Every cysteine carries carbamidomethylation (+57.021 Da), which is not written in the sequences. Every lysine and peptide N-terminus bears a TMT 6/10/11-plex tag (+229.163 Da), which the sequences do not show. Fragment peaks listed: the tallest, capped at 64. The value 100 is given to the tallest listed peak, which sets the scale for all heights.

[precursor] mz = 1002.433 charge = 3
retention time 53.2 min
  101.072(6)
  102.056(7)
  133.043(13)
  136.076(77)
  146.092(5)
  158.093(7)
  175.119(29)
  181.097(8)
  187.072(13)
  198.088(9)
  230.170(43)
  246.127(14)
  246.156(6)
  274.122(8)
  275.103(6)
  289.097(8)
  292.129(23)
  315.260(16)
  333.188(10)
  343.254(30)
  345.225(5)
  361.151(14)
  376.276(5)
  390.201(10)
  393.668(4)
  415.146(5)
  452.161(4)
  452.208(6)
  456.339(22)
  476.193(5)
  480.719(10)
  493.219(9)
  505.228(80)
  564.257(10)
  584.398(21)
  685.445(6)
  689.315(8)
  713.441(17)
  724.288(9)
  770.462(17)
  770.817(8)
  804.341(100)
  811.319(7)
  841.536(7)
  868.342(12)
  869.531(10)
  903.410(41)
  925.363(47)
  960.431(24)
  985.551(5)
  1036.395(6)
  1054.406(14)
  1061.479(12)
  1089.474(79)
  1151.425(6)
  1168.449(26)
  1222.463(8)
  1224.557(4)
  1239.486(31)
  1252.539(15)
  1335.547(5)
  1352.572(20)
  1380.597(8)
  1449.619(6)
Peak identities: y1 175.12, y2 246.16, y3 333.19, y4 493.22, y5 564.26, y6 724.29, y7 811.32, y8 868.34, y9 925.36, y10 1054.41, y11 1168.45, y12 1239.49, y13 1352.57, b1 390.20, b2 505.23, b4 689.32, b5 804.34, b6 903.41, b7 960.43, b8 1089.47, b9 1252.54, b10 1380.60, y1-NH3 158.09, y4-NH3 476.19, y5-NH3^2 274.12, y10-H2O 1036.40, y11-NH3 1151.43, y12-NH3 1222.46, y13-NH3 1335.55, a8 1061.48, int. GE 187.07, int. QC 289.10, int. YQ 292.13, int. DPSD 415.15, int. YQC 452.16, imm. Q 101.07, imm. E 102.06, imm. C(cam) 133.04, imm. Y 136.08, cleaved tag 230.17
Interpretation: CDPSDVGEYQCIIANEGGSCACSAR (confidence 99%)
Modified residues: only the fixed ones
Formula: C116[13C]4H190N35[15N]O46S4
Source protein: Titin (Ttn, A2ASS6)
Species: Mus musculus
Observed mass: 3004.277 Da
Order taken from the database: P3-S4, C11-I12

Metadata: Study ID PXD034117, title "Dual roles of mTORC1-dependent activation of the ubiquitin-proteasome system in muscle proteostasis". Organism of origin: Mus musculus. Recorded for this sample: material: skeletal muscle. The proteins had been digested by trypsin. The measurements were made on Q Exactive HF.